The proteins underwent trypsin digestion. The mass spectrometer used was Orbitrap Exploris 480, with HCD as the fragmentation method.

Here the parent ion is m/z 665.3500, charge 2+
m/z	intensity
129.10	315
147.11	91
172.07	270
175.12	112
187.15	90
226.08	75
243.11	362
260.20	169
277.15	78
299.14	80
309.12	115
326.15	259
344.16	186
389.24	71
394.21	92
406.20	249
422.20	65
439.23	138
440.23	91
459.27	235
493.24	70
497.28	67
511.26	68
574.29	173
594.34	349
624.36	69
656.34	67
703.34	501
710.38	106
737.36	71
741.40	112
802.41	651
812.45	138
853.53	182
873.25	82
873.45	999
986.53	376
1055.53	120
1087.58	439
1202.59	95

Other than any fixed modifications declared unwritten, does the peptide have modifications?
Negative.

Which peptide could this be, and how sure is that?
NGATLAVEDVNAR
P(correct): 90%

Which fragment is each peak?
175.12 = y1+, 459.27 = y4+, 574.29 = y5+, 703.34 = y6+, 802.41 = y7+, 873.45 = y8+, 986.53 = y9+, 1087.58 = y10+, 172.07 = b2+, 243.11 = b3+, 344.16 = b4+, 226.08 = b3-NH3+, 326.15 = b4-H2O+, 439.23 = b5-H2O+, 511.26 = b6-NH3+, 656.34 = precursor-H2O++
Probable second peptide in the scan: KFNEAFPPGPAR (2+), giving 594.34 = y6+, 741.40 = y7+, 812.45 = y8+, 1055.53 = y10+